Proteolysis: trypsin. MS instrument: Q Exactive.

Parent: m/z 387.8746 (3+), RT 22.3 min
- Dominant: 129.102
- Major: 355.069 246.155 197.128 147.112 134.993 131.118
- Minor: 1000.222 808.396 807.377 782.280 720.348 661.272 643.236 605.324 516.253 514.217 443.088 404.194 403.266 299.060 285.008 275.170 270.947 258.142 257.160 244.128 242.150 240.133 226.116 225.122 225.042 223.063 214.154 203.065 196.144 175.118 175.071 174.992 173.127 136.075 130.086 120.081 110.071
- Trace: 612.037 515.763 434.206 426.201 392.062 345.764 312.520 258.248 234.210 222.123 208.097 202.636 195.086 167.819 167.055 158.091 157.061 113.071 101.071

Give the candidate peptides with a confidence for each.
  IQLSDSDKQK (99%)

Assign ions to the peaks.
101.071 [imm(Q)], 129.102 [y1-H2O+], 130.086 [y1-NH3+], 147.112 [y1+], 214.154 [a2+], 225.122 [b2-NH3+], 242.150 [b2+], 257.160 [y2-H2O+], 258.142 [y2-NH3+], 275.170 [y2+], 403.266 [y3+], 404.194 [y7++], 515.763 [y9-H2O++], 516.253 [y9-NH3++], 605.324 [y5+], 720.348 [y6+], 807.377 [y7+]

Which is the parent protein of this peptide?
Methyl-accepting transducer domain-containing protein (HMPREF9195_01904, A0AA87TEG9, Treponema medium), residues 407 to 416.

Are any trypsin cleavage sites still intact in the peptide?
1; cleavage was missed after K8.